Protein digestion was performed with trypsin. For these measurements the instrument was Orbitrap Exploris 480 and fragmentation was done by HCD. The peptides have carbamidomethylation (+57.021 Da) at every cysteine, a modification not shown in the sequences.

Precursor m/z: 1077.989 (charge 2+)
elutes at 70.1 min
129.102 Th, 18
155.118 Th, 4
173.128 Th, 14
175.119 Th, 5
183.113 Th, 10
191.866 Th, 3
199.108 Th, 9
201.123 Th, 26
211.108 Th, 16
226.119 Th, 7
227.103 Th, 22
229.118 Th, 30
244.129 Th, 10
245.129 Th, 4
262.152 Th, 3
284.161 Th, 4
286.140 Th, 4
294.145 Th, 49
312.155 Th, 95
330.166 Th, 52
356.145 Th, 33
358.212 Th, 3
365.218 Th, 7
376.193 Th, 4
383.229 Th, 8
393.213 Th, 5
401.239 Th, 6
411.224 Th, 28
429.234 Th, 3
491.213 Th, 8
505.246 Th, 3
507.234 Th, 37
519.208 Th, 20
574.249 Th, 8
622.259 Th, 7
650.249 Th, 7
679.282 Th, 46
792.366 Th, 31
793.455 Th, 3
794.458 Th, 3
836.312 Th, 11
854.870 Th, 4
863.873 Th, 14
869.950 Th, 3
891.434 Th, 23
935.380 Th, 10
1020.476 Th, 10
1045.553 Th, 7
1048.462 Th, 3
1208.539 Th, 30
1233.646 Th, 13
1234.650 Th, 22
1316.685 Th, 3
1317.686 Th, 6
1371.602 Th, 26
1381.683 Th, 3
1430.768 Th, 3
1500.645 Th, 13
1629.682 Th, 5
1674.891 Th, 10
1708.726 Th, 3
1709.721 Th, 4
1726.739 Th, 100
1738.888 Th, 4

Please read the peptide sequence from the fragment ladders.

The 2+ precursor at m/z 1077.989 corresponds to a neutral mass of 2153.963 Da.

y ions in order from the C-terminus, measured from water plus a proton (19.018):
y1 175.119: +156.101 = R
y2 262.152: +87.033 = S
y3 376.193: +114.041 = N
y4 507.234: +131.041 = M
y5 622.259: +115.025 = D
y6 679.282: +57.023 = G
y7 792.366: +113.084 = L/I
y8 891.434: +99.068 = V
y9 1020.476: +129.042 = E
y11 1208.539: +188.063 = a gap that fits G + M, or S + T (order open)
y12 1371.602: +163.063 = Y
y13 1500.645: +129.043 = E
y14 1629.682: +129.037 = E
y15 1726.739: +97.057 = P
What remains between the final y ion and the whole peptide (MH+)? 428.23 = a gap, not read here

Beginning at a proton (1.007), read the b ions from the N-terminus:
b2 229.118: +228.111 = a gap that fits D + L/I, or E + V, or M + P (order open)
b3 330.166: +101.048 = T
b4 429.234: +99.068 = V

From these steps alone: [gap 228.111]TVPEEY[gap 188.063]EVLGDMNSR. Leu and Ile weigh the same, so both are written L.

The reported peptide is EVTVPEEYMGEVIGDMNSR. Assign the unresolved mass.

228.111: EV, 228.111 by calculation
188.063: MG, 188.062 by calculation
Calculated mass 2153.961 Da; observed 2153.963 Da.

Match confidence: confident, 99%
Fragment ions: 1726.74 = y15, 312.16 = b3-H2O, 330.17 = b3, 679.28 = y6, 507.23 = y4, 356.15 = int PEE, 792.37 = y7, 1208.54 = y11, 229.12 = b2, 411.22 = b4-H2O, 1371.60 = y12, 201.12 = a2, 891.43 = y8, 227.10 = int PE, 519.21 = int PEEY, 211.11 = b2-H2O, 863.87 = y15^2, 1500.65 = y13, 1020.48 = y9, 199.11 = int PE-CO, 622.26 = y5, 650.25 = int PEEYM, 401.24 = a4, 175.12 = y1, 1629.68 = y14, 376.19 = y3, 854.87 = y15-H2O^2, 1709.72 = y15-NH3, 286.14 = int GEV, 429.23 = b4, 262.15 = y2, 1708.73 = y15-H2O